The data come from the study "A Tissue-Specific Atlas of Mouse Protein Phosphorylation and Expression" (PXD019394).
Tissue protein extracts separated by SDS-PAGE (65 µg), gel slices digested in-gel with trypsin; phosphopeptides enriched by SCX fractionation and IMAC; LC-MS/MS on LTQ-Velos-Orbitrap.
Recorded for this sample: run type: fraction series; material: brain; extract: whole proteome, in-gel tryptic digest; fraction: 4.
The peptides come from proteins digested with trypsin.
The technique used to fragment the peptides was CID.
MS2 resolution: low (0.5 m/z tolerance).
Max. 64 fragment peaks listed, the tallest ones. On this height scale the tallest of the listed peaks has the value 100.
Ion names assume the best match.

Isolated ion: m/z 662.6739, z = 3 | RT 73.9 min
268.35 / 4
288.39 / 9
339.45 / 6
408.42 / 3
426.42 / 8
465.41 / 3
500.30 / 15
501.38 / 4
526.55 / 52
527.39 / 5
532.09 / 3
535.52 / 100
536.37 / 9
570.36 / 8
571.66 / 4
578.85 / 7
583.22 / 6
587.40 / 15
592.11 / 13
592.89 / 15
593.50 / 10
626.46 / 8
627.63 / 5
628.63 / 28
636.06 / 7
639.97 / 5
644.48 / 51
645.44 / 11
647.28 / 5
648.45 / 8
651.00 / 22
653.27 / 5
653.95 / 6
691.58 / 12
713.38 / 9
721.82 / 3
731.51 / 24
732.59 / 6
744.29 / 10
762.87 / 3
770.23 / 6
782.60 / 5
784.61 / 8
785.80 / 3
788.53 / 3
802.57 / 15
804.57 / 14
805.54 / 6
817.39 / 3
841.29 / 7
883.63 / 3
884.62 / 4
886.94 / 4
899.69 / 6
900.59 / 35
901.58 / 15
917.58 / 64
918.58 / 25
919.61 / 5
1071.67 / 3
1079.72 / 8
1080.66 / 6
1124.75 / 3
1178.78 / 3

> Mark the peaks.
y2 +LR 288.39, y4 +PD 500.30, y5 +S 587.40, y6 +G 644.48, y7 +S 731.51, y8 +A 802.57, y11^2 +PGL 535.52, y12^2 +I 592.11, y13^2 +L 648.45, y17^2 900.59, b6 804.57, b7 +I 917.58, b9 +PG 1071.67, b10^2 +L 592.89, b11^2 +A 628.63, b14^2 +SGS 744.29, y6-18 626.46, y11-18^2 526.55, b13-18^2 or b5 691.58, y4+i 501.38, y6+i 645.44, y7+i 732.59, b6+i 805.54, b7+i 918.58

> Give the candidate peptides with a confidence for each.
WENNFLIPGLASGSPDLR (confidence 99%)